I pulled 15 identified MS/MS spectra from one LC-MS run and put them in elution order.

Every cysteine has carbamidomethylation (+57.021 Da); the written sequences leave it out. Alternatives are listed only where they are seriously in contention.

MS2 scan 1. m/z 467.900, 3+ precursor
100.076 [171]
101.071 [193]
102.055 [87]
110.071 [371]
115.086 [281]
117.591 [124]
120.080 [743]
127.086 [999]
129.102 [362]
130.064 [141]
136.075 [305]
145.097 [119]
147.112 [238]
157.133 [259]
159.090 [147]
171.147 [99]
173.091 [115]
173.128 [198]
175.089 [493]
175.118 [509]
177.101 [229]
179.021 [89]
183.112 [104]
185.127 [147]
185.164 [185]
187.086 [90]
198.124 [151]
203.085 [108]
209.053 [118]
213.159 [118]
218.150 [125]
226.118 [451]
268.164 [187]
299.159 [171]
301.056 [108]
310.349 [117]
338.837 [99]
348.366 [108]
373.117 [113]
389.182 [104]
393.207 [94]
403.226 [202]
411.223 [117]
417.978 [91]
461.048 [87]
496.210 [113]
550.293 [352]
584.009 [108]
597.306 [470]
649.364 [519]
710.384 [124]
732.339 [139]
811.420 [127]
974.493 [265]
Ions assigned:
- 175.12: y1
- 403.23: y3
- 597.31: y5
- 299.16: y5²⁺
- 710.38: y6
- 811.42: y7
- 974.49: y8
- 203.09: b2
- 175.09: a2
- 389.18: int(PQY)
- 101.07: Q immonium
- 110.07: H immonium
- 136.08: Y immonium
Interpretation: AMPQYTIGHLDR 0.99
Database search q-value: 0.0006
Precursor neutral mass: 1400.678 Da
Residues the ladder does not order: A1-M2, P3-Q4, G8-H9, L10-D11

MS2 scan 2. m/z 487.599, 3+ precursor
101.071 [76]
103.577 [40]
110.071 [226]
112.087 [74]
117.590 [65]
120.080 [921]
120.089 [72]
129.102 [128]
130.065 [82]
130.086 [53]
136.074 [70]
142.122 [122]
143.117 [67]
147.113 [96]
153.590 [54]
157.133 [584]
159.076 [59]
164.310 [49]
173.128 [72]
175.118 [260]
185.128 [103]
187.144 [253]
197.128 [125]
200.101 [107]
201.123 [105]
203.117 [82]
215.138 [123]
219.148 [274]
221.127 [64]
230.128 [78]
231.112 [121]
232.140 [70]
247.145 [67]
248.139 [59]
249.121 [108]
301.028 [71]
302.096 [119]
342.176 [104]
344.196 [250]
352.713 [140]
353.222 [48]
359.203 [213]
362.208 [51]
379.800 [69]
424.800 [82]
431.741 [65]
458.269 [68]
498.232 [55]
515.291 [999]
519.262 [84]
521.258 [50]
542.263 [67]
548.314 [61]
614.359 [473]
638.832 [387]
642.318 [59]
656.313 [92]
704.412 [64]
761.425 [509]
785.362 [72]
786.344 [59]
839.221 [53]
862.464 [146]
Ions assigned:
- 175.12: y1
- 704.41: y5
- 352.71: y5²⁺
- 431.74: y7²⁺
- 638.83: y11²⁺
- 185.13: b2
- 344.20: y5-NH3²⁺
- 157.13: a2
- 302.10: int(GED)
- 112.09: R-NH3 immonium
- 136.07: Y immonium
Interpretation: AIGEDLSAPYIRR 0.90
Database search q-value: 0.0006
Precursor neutral mass: 1459.775 Da
Residues the ladder does not order: A1-I2, G3-L6, S7-A8, P9-R12

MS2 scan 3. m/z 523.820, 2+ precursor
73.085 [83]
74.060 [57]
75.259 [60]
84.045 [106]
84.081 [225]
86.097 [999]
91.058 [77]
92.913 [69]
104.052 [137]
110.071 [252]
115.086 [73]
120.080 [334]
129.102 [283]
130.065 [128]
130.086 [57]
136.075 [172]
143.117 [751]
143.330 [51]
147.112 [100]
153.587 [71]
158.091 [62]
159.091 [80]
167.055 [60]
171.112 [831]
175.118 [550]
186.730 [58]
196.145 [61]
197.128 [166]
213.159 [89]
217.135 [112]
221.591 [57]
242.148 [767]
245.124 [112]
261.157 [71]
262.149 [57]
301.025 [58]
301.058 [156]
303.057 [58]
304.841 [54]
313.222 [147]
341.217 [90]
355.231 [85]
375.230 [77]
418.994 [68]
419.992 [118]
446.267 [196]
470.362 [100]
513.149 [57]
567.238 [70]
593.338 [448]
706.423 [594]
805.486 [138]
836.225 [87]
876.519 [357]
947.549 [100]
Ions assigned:
- 175.12: y1
- 262.15: y2
- 375.23: y3
- 446.27: y4
- 593.34: y5
- 706.42: y6
- 805.49: y7
- 876.52: y8
- 947.55: y9
- 171.11: b2
- 242.15: b3
- 341.22: b4
- 158.09: y1-NH3
- 245.12: y2-NH3
- 143.12: a2
- 313.22: a4
- 213.16: int(VL)
- 261.16: int(LF)
- 355.23: int(AAVL)
- 86.10: L/I immonium
- 120.08: F immonium
Interpretation: VAAVLFALSR 0.99
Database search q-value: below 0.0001
Precursor neutral mass: 1045.625 Da
Residues the ladder does not order: none

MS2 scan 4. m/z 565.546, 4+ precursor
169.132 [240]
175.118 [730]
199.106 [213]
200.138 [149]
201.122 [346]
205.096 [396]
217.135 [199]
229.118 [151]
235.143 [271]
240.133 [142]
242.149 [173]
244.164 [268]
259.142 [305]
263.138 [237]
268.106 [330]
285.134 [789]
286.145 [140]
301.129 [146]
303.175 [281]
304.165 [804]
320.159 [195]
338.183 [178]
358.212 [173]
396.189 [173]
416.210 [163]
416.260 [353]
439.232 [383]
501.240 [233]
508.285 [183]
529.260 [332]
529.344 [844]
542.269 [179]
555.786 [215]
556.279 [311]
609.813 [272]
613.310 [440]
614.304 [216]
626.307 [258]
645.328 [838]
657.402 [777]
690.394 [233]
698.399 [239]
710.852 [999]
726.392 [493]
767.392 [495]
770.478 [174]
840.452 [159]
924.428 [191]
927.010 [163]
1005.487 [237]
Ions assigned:
- 175.12: y1
- 338.18: y2
- 508.29: y4
- 1005.49: y9
- 609.81: y11²⁺
- 645.33: y12²⁺
- 710.85: y13²⁺
- 767.39: y14²⁺
- 301.13: b2
- 542.27: b5
- 613.31: b6
- 726.39: b7
- 698.40: a7
- 242.15: int(LGA)
- 416.21: int(MAGR)
Interpretation: HYLGAALLMAGRPAEAEAVYR 0.99
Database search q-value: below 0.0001
Precursor neutral mass: 2258.155 Da
Residues the ladder does not order: H1-Y2, L3-A5, G11-R12, P13-E17, A18-V19
Probable co-eluting peptide: FHPFPPSNLQLIQR, 3+, precursor 565.31. Ions: b2 285.13, y2 303.18, y3 416.26, y4 529.34, b5 626.31, y5 657.40, b8 924.43

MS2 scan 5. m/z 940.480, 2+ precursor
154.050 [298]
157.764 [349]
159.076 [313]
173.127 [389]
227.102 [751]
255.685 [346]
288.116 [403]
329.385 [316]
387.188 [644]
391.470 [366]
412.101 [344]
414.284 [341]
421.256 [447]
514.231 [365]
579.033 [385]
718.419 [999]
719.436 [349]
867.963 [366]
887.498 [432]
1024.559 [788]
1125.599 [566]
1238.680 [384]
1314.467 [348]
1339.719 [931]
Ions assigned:
- 887.50: y8
- 1024.56: y9
- 1125.60: y10
- 1238.68: y11
- 1339.72: y12
- 514.23: int(PEWT)
Interpretation: GAPEWTLTHQAIEASLR 0.90
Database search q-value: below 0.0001
Precursor neutral mass: 1878.945 Da
Residues the ladder does not order: G1-W5, Q10-R17

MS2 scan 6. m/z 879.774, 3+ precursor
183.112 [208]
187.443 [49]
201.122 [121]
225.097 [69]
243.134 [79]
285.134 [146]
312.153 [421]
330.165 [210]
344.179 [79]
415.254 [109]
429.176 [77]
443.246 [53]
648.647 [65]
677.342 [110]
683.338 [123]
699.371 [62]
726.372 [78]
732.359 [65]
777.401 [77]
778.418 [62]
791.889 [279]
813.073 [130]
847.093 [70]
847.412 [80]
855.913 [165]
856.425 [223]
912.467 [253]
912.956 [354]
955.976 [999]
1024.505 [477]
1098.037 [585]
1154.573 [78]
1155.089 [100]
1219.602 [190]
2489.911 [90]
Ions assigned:
- 777.40: y6
- 791.89: y14²⁺
- 855.91: y15²⁺
- 912.47: y16²⁺
- 955.98: y17²⁺
- 1024.51: y18²⁺
- 1098.04: y19²⁺
- 1154.57: y20²⁺
- 813.07: y21³⁺
- 201.12: b2
- 330.17: b3
- 443.25: b4
- 847.41: y15-NH3²⁺
- 183.11: b2-H2O
- 312.15: b3-H2O
- 415.25: a4
- 225.10: int(HS)
- 243.13: int(EI)
- 285.13: int(FH)
- 344.18: int(TEI)
Interpretation: VTEIFHSLQGESTFAGRPCVFVR 0.90
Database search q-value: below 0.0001
Precursor neutral mass: 2636.300 Da
Residues the ladder does not order: V1-T2, G10-R17, P18-R23

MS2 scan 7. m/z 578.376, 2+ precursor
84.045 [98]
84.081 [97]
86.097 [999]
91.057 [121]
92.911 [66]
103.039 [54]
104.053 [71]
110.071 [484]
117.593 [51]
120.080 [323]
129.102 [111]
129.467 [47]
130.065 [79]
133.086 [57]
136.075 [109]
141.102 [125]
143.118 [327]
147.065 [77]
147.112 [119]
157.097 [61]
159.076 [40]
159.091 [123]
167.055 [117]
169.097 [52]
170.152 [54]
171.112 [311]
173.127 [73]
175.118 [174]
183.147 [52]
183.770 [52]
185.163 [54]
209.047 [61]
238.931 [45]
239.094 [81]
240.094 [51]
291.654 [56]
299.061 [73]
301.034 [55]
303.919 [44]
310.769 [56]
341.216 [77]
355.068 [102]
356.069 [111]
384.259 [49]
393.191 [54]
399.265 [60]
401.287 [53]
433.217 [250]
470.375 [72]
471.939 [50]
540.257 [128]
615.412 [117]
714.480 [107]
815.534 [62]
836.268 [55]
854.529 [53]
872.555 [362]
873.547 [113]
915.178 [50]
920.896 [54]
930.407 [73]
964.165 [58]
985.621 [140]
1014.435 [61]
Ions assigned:
- 175.12: y1
- 401.29: y3
- 615.41: y5
- 714.48: y6
- 815.53: y7
- 872.56: y8
- 985.62: y9
- 171.11: b2
- 341.22: b4
- 384.26: y3-NH3
- 399.27: y7-H2O²⁺
- 854.53: y8-H2O
- 143.12: a2
- 86.10: L/I immonium
Interpretation: AVIGTVTILLR 0.99
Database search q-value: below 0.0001
Precursor neutral mass: 1154.737 Da
Residues the ladder does not order: A1-V2, T7-I8

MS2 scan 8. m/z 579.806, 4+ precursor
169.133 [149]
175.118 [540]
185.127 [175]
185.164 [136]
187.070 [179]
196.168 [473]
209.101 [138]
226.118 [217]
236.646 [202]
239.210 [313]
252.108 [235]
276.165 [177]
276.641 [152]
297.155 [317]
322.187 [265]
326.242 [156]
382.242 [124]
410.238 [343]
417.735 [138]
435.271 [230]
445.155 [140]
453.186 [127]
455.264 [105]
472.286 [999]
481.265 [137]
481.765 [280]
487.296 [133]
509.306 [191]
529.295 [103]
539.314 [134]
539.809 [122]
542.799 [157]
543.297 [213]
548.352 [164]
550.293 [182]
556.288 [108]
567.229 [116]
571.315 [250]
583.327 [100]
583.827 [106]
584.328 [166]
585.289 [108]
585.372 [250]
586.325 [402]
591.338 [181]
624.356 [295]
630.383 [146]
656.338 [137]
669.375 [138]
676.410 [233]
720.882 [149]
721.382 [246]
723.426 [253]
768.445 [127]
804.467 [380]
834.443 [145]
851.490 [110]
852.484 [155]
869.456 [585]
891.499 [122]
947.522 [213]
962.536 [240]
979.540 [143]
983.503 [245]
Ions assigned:
- 175.12: y1
- 276.17: y2
- 472.29: y4
- 236.65: y4²⁺
- 586.33: y5
- 869.46: y7
- 983.50: y8
- 556.29: b6
- 669.38: b7
- 768.45: b8
- 455.26: y4-NH3
- 226.12: int(PGA)
- 297.16: int(PGAA)
- 326.24: int(LVI)
- 410.24: int(PGAAL)
- 453.19: int(WEH)
- 509.31: int(PGAALV)
- 567.23: int(WEHN)
Interpretation: MKPGAALVIWEHNPWNPVTR 0.90
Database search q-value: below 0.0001
Precursor neutral mass: 2315.195 Da
Residues the ladder does not order: M1-A6, I9-H12, P14-W15, P17-V18

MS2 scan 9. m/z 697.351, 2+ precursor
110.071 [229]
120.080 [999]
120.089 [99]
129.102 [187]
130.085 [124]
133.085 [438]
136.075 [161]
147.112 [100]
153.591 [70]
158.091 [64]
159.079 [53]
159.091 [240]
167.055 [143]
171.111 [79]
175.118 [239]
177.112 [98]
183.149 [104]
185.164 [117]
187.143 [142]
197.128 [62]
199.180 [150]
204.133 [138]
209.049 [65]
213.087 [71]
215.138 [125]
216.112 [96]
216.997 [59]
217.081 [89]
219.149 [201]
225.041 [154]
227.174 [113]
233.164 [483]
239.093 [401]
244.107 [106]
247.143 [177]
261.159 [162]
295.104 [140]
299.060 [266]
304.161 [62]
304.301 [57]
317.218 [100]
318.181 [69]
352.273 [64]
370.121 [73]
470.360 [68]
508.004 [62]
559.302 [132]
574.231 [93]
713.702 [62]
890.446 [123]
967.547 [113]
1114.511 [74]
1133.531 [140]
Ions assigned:
- 147.11: y1
- 204.13: y2
- 317.22: y3
- 890.45: y8
- 261.16: b2
- 318.18: b3
- 129.10: y1-H2O
- 130.09: y1-NH3
- 233.16: a2
- 120.08: F immonium
- 159.09: W immonium
Interpretation: LFGWSEEEVLGK 0.99
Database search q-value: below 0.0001
Precursor neutral mass: 1392.687 Da
Residues the ladder does not order: L1-F2, S5-V9

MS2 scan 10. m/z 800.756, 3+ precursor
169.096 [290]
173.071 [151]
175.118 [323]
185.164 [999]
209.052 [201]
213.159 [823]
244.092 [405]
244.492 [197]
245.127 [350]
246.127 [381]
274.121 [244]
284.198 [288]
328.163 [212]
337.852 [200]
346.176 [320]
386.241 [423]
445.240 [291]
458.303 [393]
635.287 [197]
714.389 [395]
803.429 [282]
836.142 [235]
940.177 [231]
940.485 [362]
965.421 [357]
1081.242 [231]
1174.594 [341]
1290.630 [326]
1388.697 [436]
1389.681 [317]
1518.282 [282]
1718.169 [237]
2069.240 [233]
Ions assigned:
- 175.12: y1
- 458.30: y4
- 803.43: y7
- 940.49: y8
- 1174.59: y10
- 1388.70: y12
- 213.16: b2
- 284.20: b3
- 185.16: a2
- 346.18: int(PFT)
Interpretation: VLAGQPFTVVVDYAHTEDALVR 0.90
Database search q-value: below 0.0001
Precursor neutral mass: 2399.246 Da
Residues the ladder does not order: V1-L2, G4-V10, V11-D12, Y13-A14, T16-D18, A19-V21

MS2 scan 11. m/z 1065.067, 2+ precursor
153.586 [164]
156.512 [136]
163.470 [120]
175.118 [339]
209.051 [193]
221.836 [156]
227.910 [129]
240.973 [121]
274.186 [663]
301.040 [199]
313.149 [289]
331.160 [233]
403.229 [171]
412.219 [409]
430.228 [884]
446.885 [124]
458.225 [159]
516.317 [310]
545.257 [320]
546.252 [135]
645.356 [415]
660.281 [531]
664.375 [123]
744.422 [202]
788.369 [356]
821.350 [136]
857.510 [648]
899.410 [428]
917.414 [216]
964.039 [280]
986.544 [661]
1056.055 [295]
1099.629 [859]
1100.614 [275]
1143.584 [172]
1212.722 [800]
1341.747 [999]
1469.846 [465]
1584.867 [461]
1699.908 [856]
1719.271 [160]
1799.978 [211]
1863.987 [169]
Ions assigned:
- 175.12: y1
- 274.19: y2
- 403.23: y3
- 516.32: y4
- 645.36: y5
- 744.42: y6
- 857.51: y7
- 986.54: y8
- 1099.63: y9
- 1212.72: y10
- 1341.75: y11
- 1469.85: y12
- 1584.87: y13
- 1699.91: y14
- 964.04: y16²⁺
- 331.16: b3
- 430.23: b4
- 545.26: b5
- 660.28: b6
- 788.37: b7
- 917.41: b8
- 1143.58: b10
- 313.15: b3-H2O
- 412.22: b4-H2O
- 899.41: b8-H2O
- 1056.06: p-H2O²⁺
- 458.23: int(DKVD)
Interpretation: SDKVDDKELLELVELEVR 0.99
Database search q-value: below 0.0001
Precursor neutral mass: 2128.119 Da
Residues the ladder does not order: S1-D2

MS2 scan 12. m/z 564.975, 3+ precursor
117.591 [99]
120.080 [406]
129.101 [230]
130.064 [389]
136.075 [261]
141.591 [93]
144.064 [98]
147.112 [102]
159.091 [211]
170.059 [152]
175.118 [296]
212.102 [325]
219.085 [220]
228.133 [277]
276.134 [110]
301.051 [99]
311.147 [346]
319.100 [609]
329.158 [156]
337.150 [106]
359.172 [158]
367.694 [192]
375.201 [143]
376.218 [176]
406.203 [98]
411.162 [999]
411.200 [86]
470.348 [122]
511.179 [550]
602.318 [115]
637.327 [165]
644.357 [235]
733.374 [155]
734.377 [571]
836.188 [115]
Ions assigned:
- 147.11: y1
- 376.22: y4
- 637.33: y6
- 734.38: y7
- 367.69: y7²⁺
- 228.13: b2
- 602.32: b5
- 733.37: b6
- 129.10: y1-H2O
- 359.17: int(PNF)
- 375.20: int(QVF)
- 120.08: F immonium
Interpretation: VQVFQMLLPNFSAAK 0.98
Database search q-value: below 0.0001
Precursor neutral mass: 1691.903 Da
Residues the ladder does not order: V1-Q2, V3-Q5, N10-F11, S12-A14

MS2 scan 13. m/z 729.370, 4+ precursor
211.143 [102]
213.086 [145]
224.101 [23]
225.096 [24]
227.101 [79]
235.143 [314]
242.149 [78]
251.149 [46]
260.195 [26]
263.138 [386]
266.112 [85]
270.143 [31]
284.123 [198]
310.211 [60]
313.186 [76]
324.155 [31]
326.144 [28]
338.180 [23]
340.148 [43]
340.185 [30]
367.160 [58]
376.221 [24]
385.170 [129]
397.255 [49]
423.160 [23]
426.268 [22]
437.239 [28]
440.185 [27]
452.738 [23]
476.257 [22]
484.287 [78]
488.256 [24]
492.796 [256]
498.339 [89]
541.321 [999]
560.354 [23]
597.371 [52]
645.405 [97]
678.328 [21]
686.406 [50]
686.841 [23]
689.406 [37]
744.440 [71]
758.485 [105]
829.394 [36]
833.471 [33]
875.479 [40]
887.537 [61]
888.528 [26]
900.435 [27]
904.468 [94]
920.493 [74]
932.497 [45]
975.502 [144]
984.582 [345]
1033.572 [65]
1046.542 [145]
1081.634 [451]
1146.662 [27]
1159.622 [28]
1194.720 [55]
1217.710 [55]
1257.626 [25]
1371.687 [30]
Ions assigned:
- 260.20: y2
- 397.26: y3
- 484.29: y4
- 597.37: y5
- 744.44: y6
- 904.47: y7
- 452.74: y7²⁺
- 975.50: y8
- 488.26: y8²⁺
- 1046.54: y9
- 1159.62: y10
- 213.09: b2
- 284.12: b3
- 385.17: b4
- 266.11: b3-H2O
- 367.16: b4-H2O
- 270.14: int(PAT)
- 310.21: int(PLV)
- 326.14: int(GPGN)
- 338.18: int(LSH)
- 440.19: int(PGNGN)
- 560.35: int(PLVIH)
Interpretation: DPATPLVIHEWGPGNGNLAACFLSHLK 0.90
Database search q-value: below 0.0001
Precursor neutral mass: 2913.451 Da
Residues the ladder does not order: D1-P2, P5-N17, L26-K27
Probable co-eluting peptide: YVLPPEIFPILR, 2+, precursor 728.93. Ions: b2 263.14, b3 376.22, y4 498.34, y5 645.41, y6 758.49, y7 887.54, y8 984.58, y9 1081.63, y10 1194.72

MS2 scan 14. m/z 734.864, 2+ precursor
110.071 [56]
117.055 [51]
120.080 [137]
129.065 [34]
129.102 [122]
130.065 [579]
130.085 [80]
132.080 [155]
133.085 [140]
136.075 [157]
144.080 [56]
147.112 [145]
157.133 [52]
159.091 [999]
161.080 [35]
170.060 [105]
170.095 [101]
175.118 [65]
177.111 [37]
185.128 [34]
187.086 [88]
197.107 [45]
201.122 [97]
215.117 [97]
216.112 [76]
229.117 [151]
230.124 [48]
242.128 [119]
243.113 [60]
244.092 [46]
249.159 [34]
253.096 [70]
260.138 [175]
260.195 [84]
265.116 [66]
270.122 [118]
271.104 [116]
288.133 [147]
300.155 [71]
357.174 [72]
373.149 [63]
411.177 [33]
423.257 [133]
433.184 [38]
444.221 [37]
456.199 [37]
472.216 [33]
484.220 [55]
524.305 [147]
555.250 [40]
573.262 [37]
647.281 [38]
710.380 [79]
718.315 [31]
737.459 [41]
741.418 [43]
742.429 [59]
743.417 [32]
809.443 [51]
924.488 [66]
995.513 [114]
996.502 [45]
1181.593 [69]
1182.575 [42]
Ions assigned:
- 147.11: y1
- 260.20: y2
- 423.26: y3
- 524.31: y4
- 710.38: y5
- 809.44: y6
- 995.51: y8
- 1181.59: y9
- 288.13: b2
- 129.10: y1-H2O
- 130.09: y1-NH3
- 270.12: b2-H2O
- 456.20: b3-H2O
- 260.14: a2
- 265.12: int(TY)
- 373.15: int(WAD)
- 472.22: int(WADV)
- 136.08: Y immonium
- 159.09: W immonium
Interpretation: WTWADVWTYIK 0.99
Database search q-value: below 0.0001
Precursor neutral mass: 1467.713 Da
Residues the ladder does not order: W1-T2, A4-D5

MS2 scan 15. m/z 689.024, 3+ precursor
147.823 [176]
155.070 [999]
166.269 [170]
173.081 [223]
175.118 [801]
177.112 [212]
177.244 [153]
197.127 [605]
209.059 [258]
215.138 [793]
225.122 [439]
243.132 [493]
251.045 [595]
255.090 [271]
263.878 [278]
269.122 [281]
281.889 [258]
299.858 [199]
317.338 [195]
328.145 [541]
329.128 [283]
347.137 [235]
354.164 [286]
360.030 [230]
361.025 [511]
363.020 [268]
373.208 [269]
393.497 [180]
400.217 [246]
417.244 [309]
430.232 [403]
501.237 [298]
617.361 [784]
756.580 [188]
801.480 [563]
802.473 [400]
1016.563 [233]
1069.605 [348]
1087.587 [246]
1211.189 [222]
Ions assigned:
- 175.12: y1
- 417.24: y3
- 617.36: y5
- 801.48: y7
- 1016.56: y9
- 243.13: b2
- 400.22: y3-NH3
- 1069.61: y10-H2O
- 225.12: b2-H2O
- 354.16: b3-H2O
- 501.24: b4-H2O
- 215.14: a2
- 329.13: int(CSV-H2O)
- 347.14: int(CSV)
Interpretation: ELEFLCSVANTIATVLER 0.90
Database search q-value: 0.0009
Precursor neutral mass: 2064.050 Da
Residues the ladder does not order: E1-L2, E3-A9, N10-T11, I12-A13, T14-V15, L16-E17

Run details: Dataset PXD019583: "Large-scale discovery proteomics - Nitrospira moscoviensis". The material is from Nitrospira moscoviensis. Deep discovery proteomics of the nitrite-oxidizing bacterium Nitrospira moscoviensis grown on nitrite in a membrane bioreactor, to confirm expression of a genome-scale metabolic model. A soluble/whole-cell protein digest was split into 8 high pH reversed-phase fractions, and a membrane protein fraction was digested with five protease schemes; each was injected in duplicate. The digestion used trypsin. Analysis was carried out on Q Exactive.